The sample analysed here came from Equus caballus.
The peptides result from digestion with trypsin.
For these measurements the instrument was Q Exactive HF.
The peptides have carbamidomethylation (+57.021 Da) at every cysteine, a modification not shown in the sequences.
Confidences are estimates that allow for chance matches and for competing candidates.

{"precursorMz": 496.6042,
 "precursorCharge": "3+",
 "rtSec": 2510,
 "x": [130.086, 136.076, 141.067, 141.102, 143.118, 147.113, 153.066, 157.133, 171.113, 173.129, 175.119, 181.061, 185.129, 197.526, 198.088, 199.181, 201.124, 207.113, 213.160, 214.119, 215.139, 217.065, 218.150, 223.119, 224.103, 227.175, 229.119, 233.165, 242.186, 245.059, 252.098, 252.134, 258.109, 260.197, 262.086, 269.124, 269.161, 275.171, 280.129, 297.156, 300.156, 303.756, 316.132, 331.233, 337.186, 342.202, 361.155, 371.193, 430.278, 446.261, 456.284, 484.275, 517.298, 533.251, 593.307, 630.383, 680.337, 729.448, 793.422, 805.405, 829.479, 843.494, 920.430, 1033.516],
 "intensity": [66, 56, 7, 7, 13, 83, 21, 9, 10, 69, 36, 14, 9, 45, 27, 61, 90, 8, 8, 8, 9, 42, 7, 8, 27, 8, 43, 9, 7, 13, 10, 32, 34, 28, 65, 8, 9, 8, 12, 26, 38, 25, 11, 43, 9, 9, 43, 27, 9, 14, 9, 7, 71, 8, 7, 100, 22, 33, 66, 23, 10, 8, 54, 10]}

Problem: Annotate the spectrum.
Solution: 147.113 [y1] | 218.150 [y2] | 275.171 [y3] | 533.251 [y5] | 805.405 [y8] | 920.430 [y9] | 1033.516 [y10] | 227.175 [b2] | 342.202 [b3] | 130.086 [y1-NH3] | 201.124 [y2-NH3] | 199.181 [a2] | 258.109 [int. EGA]

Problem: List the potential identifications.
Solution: ILDLIDSGKEEGAK
Probability: 99%
Not ruled out: none found
Probably mixed in: M(ox)NVLADALK (2+, m/z 495.77): 260.197 [y2] | 262.086 [b2] | 331.233 [y3] | 361.155 [b3] | 446.261 [y4] | 517.298 [y5] | 630.383 [y6] | 729.448 [y7] | 843.494 [y8]